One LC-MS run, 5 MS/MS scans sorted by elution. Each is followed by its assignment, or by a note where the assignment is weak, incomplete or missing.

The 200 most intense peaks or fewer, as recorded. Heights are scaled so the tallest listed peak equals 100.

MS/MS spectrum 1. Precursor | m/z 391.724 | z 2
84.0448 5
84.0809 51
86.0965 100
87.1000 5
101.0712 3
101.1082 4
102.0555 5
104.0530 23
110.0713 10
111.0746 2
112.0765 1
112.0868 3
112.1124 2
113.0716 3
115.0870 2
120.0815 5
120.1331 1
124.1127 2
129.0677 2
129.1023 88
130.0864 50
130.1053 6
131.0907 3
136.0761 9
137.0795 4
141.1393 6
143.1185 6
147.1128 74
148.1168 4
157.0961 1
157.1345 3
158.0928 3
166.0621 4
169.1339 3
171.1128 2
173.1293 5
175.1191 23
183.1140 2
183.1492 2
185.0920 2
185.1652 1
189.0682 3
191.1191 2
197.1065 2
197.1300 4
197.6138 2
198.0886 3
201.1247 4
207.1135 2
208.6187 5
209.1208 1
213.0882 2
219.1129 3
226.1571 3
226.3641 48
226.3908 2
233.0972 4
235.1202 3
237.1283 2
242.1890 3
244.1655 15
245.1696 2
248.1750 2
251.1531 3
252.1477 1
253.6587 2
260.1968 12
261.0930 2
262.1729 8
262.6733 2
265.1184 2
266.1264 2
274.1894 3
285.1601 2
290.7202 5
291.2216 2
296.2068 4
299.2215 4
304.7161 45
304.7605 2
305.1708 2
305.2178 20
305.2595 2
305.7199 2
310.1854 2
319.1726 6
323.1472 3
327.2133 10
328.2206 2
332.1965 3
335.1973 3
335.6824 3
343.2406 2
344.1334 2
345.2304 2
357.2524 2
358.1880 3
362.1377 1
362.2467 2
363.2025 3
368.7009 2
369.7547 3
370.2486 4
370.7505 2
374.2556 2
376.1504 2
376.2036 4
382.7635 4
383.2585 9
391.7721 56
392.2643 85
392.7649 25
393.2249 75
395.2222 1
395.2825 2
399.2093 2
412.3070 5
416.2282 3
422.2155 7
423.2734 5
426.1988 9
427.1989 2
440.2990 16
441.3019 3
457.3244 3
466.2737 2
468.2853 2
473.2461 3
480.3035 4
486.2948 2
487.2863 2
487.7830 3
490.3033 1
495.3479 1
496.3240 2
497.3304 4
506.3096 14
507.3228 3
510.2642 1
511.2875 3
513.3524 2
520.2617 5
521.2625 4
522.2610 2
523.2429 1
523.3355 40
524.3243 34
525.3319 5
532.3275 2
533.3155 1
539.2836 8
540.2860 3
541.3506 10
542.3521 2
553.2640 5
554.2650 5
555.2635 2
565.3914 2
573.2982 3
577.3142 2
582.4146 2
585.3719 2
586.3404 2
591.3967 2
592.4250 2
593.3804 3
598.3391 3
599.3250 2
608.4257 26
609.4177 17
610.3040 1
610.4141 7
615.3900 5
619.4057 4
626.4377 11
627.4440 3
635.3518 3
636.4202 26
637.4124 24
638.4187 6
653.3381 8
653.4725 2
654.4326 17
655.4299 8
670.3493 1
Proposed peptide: QS[Dehydrated]VELPK - leaning, 80% / QSVE[Dehydrated]LPK - doubtful, 5%
Too few site-determining ions to place the modification firmly.
From protein: Taperin (TPRN, Q4KMQ1)
Precursor neutral mass: 781.433 Da
Identified fragments for the leading candidate: [(147.1128, "y1"), (244.1655, "y2"), (357.2524, "y3"), (486.2948, "y4"), (585.3719, "y5"), (198.0886, "b2"), (426.1988, "b4"), (539.2836, "b5"), (129.1023, "y1-H2O"), (130.0864, "y1-NH3"), (226.1571, "y2-H2O"), (468.2853, "y4-H2O"), (101.0712, "a1"), (511.2875, "a5"), (84.0448, "E-H2O immonium"), (84.0809, "K-NH3 immonium"), (86.0965, "L/I immonium"), (101.1082, "K immonium"), (102.0555, "E immonium"), (87.1000, "L/I immonium iso1"), (130.1053, "y1-H2O iso1"), (131.0907, "y1-NH3 iso1"), (148.1168, "y1 iso1"), (245.1696, "y2 iso1"), (427.1989, "b4 iso1"), (540.2860, "b5 iso1")]

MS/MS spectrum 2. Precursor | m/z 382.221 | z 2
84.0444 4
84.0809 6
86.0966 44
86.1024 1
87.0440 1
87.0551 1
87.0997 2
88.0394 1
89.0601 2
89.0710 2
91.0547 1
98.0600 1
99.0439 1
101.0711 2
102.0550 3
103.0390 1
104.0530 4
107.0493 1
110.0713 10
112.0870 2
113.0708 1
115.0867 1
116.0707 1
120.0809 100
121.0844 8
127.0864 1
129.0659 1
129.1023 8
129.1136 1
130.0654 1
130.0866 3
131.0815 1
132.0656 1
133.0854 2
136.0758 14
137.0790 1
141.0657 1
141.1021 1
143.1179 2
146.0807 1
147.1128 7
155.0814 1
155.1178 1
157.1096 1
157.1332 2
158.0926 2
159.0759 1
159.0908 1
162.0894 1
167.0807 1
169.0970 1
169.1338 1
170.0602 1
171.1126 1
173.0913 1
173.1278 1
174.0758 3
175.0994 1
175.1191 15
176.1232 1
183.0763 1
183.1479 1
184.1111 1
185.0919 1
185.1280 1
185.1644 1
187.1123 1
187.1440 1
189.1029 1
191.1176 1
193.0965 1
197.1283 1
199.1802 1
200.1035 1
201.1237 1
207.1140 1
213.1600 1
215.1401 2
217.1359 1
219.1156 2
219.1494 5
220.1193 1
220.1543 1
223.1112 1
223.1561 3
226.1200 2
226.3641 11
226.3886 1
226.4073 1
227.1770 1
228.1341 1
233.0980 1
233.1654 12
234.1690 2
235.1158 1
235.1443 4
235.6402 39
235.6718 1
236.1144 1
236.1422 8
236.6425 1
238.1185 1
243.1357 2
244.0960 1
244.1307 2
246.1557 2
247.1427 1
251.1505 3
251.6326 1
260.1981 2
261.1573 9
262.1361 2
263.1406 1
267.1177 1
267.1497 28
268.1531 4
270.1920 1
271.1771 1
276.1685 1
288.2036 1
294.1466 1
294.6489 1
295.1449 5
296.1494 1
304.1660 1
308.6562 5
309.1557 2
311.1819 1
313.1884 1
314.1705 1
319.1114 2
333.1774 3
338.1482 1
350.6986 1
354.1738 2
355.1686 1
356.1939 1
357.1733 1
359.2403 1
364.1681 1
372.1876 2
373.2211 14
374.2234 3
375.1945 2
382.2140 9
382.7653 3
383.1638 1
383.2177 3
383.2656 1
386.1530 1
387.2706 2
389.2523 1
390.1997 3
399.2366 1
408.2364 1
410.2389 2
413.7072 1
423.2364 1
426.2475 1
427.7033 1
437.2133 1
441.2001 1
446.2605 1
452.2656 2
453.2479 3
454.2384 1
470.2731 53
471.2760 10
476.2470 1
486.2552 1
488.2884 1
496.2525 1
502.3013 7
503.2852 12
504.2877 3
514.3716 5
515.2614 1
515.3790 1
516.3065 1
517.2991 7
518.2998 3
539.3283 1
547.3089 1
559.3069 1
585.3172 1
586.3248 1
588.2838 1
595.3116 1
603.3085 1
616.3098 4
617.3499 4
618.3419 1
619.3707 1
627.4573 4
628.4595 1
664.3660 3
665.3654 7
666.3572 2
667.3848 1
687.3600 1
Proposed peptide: VFAIADK - fairly confident, 85%
Explained intensity: 31%
From protein: Unconventional myosin-VI (MYO6, Q9UM54)
Precursor neutral mass: 762.427 Da
Identified fragments: [(147.1128, "y1"), (262.1361, "y2"), (333.1774, "y3"), (446.2605, "y4"), (517.2991, "y5"), (664.3660, "y6"), (247.1427, "b2"), (502.3013, "b5"), (129.1023, "y1-H2O"), (130.0866, "y1-NH3"), (244.1307, "y2-H2O"), (219.1494, "a2"), (84.0809, "K-NH3 immonium"), (86.0966, "L/I immonium"), (88.0394, "D immonium"), (120.0809, "F immonium"), (121.0844, "F immonium iso1"), (220.1543, "a2 iso1"), (263.1406, "y2 iso1"), (518.2998, "y5 iso1")]

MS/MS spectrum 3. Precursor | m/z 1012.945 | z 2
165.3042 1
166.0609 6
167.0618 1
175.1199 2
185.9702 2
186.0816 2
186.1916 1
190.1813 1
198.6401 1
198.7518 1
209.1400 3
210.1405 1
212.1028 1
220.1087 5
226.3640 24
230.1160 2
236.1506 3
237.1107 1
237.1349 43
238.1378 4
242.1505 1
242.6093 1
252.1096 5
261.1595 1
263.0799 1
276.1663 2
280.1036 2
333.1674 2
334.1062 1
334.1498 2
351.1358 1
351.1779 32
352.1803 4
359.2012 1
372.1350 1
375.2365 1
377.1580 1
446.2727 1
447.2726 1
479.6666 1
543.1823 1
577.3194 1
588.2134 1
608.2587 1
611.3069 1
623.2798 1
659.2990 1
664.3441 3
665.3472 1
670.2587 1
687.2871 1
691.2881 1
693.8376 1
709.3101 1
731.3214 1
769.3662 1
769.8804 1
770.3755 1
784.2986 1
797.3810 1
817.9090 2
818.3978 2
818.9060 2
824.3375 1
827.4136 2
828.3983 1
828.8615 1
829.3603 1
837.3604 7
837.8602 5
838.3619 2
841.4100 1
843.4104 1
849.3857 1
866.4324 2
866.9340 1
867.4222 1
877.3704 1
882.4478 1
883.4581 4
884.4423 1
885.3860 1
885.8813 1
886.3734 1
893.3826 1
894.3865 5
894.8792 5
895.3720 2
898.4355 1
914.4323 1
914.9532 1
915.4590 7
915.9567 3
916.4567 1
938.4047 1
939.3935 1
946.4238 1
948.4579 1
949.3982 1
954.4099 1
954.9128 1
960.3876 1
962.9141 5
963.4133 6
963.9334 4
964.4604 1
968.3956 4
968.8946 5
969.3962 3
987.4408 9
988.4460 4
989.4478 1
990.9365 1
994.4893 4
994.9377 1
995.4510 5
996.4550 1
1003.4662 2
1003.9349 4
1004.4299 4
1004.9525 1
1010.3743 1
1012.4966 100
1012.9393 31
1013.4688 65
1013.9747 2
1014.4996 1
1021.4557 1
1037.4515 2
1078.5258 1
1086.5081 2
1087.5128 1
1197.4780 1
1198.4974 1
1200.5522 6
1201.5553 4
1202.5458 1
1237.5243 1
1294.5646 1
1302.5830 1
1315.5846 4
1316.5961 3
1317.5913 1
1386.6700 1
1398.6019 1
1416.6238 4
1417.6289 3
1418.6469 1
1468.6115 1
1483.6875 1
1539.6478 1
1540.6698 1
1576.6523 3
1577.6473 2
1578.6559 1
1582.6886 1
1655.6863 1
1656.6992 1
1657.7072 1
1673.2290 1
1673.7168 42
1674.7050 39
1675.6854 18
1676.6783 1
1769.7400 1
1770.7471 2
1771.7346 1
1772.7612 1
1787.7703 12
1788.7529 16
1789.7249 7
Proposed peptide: VHNPC[Carbamidomethyl]TDNVC[Carbamidomethyl]YSMAVTR isolated at M+1 - confident, 99%
Explained intensity: 38%
From protein: Signal-induced proliferation-associated 1-like protein 3 (SIPA1L3, O60292)
Precursor neutral mass: 2023.875 Da (M+1 peak)
Identified fragments: [(175.1199, "y1"), (276.1663, "y2"), (375.2365, "y3"), (446.2727, "y4"), (577.3194, "y5"), (664.3441, "y6"), (827.4136, "y7"), (987.4408, "y8"), (1086.5081, "y9"), (1200.5522, "y10"), (1315.5846, "y11"), (1416.6238, "y12"), (1576.6523, "y13"), (1673.7168, "y14"), (837.3604, "y14^2+"), (1787.7703, "y15"), (894.3865, "y15^2+"), (962.9141, "y16^2+"), (237.1349, "b2"), (351.1779, "b3"), (608.2587, "b5"), (709.3101, "b6"), (824.3375, "b7"), (1037.4515, "b9"), (1197.4780, "b10"), (1398.6019, "y12-H2O"), (1655.6863, "y14-H2O"), (1656.6992, "y14-NH3"), (828.8615, "y14-NH3^2+"), (1769.7400, "y15-H2O"), (1770.7471, "y15-NH3"), (885.3860, "y15-H2O^2+"), (885.8813, "y15-NH3^2+"), (954.4099, "y16-NH3^2+"), (333.1674, "b3-H2O"), (334.1498, "b3-NH3"), (691.2881, "b6-H2O"), (209.1400, "a2"), (1003.9349, "p-NH3^2+"), (212.1028, "internal NP"), (252.1096, "internal HN"), (372.1350, "internal NPC[Carbamidomethyl]"), (588.2134, "internal PC[Carbamidomethyl]TDN"), (238.1378, "b2 iso1"), (352.1803, "b3 iso1"), (447.2726, "y4 iso1"), (665.3472, "y6 iso1"), (829.3603, "y14-NH3^2+ iso1"), (837.8602, "y14^2+ iso1"), (838.3619, "y14^2+ iso2"), (954.9128, "y16-NH3^2+ iso1"), (963.4133, "y16^2+ iso1"), (988.4460, "y8 iso1"), (989.4478, "y8 iso2"), (1004.4299, "p-NH3^2+ iso1"), (1087.5128, "y9 iso1"), (1201.5553, "y10 iso1"), (1316.5961, "y11 iso1"), (1317.5913, "y11 iso2"), (1417.6289, "y12 iso1"), (1577.6473, "y13 iso1"), (1578.6559, "y13 iso2"), (1657.7072, "y14-NH3 iso1")]

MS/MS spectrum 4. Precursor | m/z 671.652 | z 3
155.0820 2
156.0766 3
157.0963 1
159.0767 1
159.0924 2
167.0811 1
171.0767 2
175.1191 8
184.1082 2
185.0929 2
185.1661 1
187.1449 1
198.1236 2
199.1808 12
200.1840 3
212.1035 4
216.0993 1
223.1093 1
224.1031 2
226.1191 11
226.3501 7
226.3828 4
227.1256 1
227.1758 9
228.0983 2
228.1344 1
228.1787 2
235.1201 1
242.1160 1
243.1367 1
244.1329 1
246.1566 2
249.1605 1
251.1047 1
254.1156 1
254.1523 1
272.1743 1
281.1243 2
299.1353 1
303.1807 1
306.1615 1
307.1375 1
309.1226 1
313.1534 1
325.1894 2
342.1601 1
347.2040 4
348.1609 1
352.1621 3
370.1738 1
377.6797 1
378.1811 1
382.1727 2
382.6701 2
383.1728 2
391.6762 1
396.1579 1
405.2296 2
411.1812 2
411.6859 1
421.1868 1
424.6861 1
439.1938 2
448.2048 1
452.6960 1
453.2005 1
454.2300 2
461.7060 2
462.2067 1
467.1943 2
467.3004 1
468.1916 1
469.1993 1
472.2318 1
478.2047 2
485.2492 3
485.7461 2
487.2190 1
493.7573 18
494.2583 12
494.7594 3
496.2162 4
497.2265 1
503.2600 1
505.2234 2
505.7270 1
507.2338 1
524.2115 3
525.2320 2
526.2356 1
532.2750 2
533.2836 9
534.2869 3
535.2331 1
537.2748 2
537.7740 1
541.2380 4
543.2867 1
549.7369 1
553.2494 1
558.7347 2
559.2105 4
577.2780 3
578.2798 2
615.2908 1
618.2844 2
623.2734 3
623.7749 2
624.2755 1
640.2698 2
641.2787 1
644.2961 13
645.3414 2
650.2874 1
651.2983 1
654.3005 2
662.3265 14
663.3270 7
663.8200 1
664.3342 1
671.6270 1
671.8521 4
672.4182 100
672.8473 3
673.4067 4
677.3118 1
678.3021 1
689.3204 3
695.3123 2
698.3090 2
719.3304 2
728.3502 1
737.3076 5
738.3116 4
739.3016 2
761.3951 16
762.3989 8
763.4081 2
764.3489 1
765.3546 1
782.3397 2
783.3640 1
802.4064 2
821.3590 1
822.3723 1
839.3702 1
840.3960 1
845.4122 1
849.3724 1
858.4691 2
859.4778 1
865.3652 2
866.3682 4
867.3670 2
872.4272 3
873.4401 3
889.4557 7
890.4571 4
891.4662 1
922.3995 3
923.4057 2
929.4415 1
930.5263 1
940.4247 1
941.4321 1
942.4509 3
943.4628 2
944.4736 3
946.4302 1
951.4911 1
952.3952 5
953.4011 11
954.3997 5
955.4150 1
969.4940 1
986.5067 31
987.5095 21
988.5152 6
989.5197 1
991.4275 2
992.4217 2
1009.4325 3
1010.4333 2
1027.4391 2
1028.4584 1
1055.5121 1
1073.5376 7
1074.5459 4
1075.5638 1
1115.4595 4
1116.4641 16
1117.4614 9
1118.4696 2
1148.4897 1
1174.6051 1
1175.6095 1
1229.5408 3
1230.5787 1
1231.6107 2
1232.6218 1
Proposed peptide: [Carbamidomethyl]-GPSAGGGPGSGTSPQVEWTAR - tentative, 45%
Precursor neutral mass: 2011.934 Da
Identified fragments: [(175.1191, "y1"), (246.1566, "y2"), (347.2040, "y3"), (533.2836, "y4"), (662.3265, "y5"), (761.3951, "y6"), (889.4557, "y7"), (986.5067, "y8"), (493.7573, "y8^2+"), (1073.5376, "y9"), (537.2748, "y9^2+"), (1231.6107, "y11"), (212.1035, "b2"), (299.1353, "b3"), (370.1738, "b4"), (541.2380, "b7"), (695.3123, "b9"), (782.3397, "b10"), (839.3702, "b11"), (1027.4391, "b13"), (872.4272, "y7-NH3"), (728.3502, "y14-NH3^2+"), (281.1243, "b3-H2O"), (352.1621, "b4-H2O"), (821.3590, "b11-H2O"), (922.3995, "b12-H2O"), (1009.4325, "b13-H2O"), (184.1082, "a2"), (155.0820, "internal GP"), (157.0963, "internal PS-CO"), (159.0767, "internal SA"), (167.0811, "internal PS-H2O"), (185.0929, "internal PS"), (198.1236, "internal PQ-CO"), (216.0993, "internal SAG"), (224.1031, "internal PGS-H2O"), (226.1191, "internal PQ"), (228.1344, "internal QV"), (242.1160, "internal PGS"), (313.1534, "internal SPQ"), (325.1894, "internal PQV"), (454.2300, "internal PQVE"), (487.2190, "internal PGSGTS"), (159.0924, "W immonium"), (494.2583, "y8^2+ iso1"), (494.7594, "y8^2+ iso2"), (534.2869, "y4 iso1"), (537.7740, "y9^2+ iso1"), (663.3270, "y5 iso1"), (664.3342, "y5 iso2"), (762.3989, "y6 iso1"), (763.4081, "y6 iso2"), (890.4571, "y7 iso1"), (891.4662, "y7 iso2"), (923.4057, "b12-H2O iso1"), (987.5095, "y8 iso1"), (988.5152, "y8 iso2"), (989.5197, "y8 iso3"), (1010.4333, "b13-H2O iso1"), (1074.5459, "y9 iso1"), (1232.6218, "y11 iso1")]

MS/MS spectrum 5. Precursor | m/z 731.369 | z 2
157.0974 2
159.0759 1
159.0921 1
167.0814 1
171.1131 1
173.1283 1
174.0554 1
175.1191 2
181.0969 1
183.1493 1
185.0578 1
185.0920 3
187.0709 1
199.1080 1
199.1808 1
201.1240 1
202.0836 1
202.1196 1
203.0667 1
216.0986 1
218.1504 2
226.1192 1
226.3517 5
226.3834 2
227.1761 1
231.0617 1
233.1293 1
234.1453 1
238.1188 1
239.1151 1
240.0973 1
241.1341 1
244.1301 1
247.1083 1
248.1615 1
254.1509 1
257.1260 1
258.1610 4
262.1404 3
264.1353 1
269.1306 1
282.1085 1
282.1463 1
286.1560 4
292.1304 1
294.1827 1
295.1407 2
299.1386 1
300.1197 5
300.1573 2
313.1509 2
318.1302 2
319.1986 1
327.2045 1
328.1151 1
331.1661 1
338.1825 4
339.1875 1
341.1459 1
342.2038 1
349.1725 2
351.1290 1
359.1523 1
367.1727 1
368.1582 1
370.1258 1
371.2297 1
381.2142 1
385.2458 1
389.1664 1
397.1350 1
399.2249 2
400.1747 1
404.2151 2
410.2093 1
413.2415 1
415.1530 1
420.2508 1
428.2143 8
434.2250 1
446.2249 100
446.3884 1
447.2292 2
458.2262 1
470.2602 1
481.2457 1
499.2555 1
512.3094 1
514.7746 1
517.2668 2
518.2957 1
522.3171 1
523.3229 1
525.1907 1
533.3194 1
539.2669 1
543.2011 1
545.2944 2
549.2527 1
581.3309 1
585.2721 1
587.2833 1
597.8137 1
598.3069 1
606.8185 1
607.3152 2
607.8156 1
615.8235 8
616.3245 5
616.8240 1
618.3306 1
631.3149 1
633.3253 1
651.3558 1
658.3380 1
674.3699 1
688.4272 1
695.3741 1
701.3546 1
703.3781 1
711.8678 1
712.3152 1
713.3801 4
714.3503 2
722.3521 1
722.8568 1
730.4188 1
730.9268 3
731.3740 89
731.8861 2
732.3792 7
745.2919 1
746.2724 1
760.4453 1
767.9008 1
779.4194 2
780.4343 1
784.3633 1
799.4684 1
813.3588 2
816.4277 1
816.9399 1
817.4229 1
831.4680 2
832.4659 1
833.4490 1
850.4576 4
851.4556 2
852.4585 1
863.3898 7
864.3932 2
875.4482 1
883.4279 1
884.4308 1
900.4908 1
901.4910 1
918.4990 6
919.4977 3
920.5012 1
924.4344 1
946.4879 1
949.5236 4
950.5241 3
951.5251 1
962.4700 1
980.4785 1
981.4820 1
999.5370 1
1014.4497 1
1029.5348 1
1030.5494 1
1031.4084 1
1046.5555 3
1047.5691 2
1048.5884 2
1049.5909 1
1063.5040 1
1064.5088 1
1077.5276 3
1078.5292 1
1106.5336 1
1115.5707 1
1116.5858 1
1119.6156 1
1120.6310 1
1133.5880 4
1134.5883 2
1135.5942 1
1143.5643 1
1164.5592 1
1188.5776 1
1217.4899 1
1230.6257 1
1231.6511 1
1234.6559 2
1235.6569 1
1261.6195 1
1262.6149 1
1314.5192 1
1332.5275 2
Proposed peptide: SLPTTVPESPN[Deamidated]YR - doubtful, 30%
Precursor neutral mass: 1460.723 Da
Identified fragments: [(175.1191, "y1"), (338.1825, "y2"), (863.3898, "y7"), (962.4700, "y8"), (1063.5040, "y9"), (1164.5592, "y10"), (1261.6195, "y11"), (631.3149, "y11^2+"), (201.1240, "b2"), (399.2249, "b4"), (381.2142, "b4-H2O"), (581.3309, "b6-H2O"), (1106.5336, "b11-H2O"), (173.1283, "a2"), (371.2297, "a4"), (722.3521, "p-H2O^2+"), (339.1875, "y2 iso1"), (722.8568, "p-H2O^2+ iso1"), (864.3932, "y7 iso1"), (1064.5088, "y9 iso1"), (1262.6149, "y11 iso1")]

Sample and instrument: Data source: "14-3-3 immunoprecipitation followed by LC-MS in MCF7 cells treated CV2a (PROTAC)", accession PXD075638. Sample species: Homo sapiens. The study tests whether a molecular glue-based PROTAC (CV2a), linking a 14-3-3/ERα stabilizer to a VHL ligand, stabilizes the 14-3-3/ERα complex in cells. MCF7 cells were treated with vehicle (DMSO) or 10 µM CV2a for 6 or 24 h, and endogenous 14-3-3 was immunoprecipitated and its interactors were profiled by label-free LC-MS/MS. Sample conditions: strain: MCF7; material: cells; extract: pan-14-3-3 immunoprecipitation. Digestion of the proteins employed trypsin. Acquisition: HCD on Orbitrap Exploris 480.